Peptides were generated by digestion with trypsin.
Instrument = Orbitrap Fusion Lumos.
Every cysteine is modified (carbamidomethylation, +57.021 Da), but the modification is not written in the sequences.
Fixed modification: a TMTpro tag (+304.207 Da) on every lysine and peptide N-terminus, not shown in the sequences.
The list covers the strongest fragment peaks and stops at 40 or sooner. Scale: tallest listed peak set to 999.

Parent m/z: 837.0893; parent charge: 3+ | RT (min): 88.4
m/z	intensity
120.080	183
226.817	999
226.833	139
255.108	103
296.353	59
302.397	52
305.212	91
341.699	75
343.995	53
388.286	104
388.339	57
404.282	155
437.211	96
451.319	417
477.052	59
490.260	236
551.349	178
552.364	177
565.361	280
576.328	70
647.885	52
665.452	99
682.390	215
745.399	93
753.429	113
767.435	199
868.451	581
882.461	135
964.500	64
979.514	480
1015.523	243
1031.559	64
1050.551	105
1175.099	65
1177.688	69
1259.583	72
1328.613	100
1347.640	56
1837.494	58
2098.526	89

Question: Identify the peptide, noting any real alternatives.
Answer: VFMADFEDSLAPDW(+15.99)NK
Assignment confidence: 0.90

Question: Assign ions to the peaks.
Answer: 120.08 imm(F), 305.21 whole tag, 404.28 b1, 451.32 y1, 490.26 y5^2, 551.35 b2, 565.36 y2, 682.39 b3, 753.43 b4, 767.44 y3, 868.45 b5, 882.46 y4, 979.51 y5, 1015.52 b6, 1050.55 y6, 1259.58 b8, 1328.61 b9-H2O

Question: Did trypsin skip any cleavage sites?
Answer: None present.

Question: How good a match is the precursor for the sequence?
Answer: From the calculated m/z, 837.0903, an error of -1.2 ppm follows.